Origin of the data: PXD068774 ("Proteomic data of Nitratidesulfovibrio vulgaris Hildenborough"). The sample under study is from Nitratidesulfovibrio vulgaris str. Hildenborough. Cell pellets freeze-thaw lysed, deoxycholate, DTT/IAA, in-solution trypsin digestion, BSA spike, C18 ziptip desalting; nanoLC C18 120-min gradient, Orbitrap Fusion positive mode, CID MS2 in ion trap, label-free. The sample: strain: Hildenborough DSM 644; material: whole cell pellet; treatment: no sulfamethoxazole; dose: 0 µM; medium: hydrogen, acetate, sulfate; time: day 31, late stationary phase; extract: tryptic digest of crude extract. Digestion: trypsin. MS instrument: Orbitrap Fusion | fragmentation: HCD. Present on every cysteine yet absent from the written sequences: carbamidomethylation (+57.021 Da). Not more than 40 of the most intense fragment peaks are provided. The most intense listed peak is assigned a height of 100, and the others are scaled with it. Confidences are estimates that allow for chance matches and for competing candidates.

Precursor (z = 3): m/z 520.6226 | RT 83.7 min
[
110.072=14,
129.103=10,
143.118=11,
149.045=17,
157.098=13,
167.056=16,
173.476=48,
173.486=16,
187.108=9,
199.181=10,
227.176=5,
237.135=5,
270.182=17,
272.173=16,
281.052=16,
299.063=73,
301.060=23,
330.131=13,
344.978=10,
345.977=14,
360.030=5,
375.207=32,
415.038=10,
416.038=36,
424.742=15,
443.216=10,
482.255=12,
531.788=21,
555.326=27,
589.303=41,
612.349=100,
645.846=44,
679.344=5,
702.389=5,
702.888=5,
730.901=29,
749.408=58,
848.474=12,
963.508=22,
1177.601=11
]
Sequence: VGLLDVDVHGPSVPR
Reliability: almost certain, 99%
Also possible: none in contention
Chemical formula: C69H114N20O21
Monoisotopic mass: 1558.8467 Da
Precursor error: -0.5 ppm
Share of listed intensity explained: 65%
Neutral mass: 1558.846 Da
Assignments: 272.173: y2, 555.326: y5, 612.349: y6, 749.408: y7, 375.207: y7++, 848.474: y8, 424.742: y8++, 963.508: y9, 482.255: y9++, 531.788: y10++, 1177.601: y11, 589.303: y11++, 645.846: y12++, 702.389: y13++, 730.901: y14++, 157.098: b2, 270.182: b3, 129.103: a2, 187.108: internal SV, 199.181: internal LL-CO, 227.176: internal LL, 237.135: internal VH, 330.131: internal DVD, 443.216: internal LDVD, 110.072: Imm-H, 702.888: y13++ 13C